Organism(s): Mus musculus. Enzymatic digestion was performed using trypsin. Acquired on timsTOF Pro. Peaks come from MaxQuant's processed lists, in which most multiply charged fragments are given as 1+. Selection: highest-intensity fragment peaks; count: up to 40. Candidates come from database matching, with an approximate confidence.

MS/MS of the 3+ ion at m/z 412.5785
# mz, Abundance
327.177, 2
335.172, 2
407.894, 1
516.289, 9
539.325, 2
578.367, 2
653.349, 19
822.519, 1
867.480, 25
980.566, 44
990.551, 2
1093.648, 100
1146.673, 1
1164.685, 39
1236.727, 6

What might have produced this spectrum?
{"AALLK(+86.04)HGLGNR": "strong, 90%"}

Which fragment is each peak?
327.177,y6^2+
516.289,y5
578.367,internal LLK(+86.04)H
653.349,y6
867.480,y7
980.566,y8
1093.648,y9
1164.685,y10

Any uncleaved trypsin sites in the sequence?
None.

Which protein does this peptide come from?
Delta-aminolevulinic acid dehydratase (Alad, P10518), residues 180 to 190.